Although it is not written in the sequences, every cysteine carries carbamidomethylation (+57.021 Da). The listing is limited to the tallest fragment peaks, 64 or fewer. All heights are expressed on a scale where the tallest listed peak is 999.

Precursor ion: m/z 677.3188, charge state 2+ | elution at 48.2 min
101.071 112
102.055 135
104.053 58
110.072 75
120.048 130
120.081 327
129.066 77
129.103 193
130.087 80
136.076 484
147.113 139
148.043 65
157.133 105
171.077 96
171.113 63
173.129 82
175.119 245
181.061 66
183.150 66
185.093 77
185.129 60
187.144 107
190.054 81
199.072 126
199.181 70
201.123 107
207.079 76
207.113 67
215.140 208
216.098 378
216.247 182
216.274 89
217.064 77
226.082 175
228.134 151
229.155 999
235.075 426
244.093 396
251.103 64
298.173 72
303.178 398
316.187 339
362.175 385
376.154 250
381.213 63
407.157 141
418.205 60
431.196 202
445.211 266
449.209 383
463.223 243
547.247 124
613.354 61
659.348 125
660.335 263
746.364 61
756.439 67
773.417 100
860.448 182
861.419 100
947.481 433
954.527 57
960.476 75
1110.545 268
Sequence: NEYSSILEDQR
Estimated confidence: 0.99
Alternatives: n/a
Modifications: none
Matched intensity: 35%
Cleavages seen: 9 of 10
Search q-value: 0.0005
Protein match: Fibrinogen beta chain (Fgb, Q8K0E8)
Observed mass: 1352.623 Da
Specificity: one end was not made by the enzyme
Stretches of unproven order: N1-E2
Fragment assignments:
- Q immonium, 101.071
- E immonium, 102.055
- Y immonium, 136.076
- y1, 175.119
- a2, 216.098
- b2-18, 226.082
- b2, 244.093
- y2, 303.178
- b3, 407.157
- y3, 418.205
- y4, 547.247
- y5, 660.335
- y6, 773.417
- y7, 860.448
- y8, 947.481
- y9, 1110.545

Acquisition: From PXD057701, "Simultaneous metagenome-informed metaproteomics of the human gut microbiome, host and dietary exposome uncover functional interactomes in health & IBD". Organisms in this study: Homo sapiens and Mus musculus. Digested with trypsin. How were the ions fragmented? By HCD.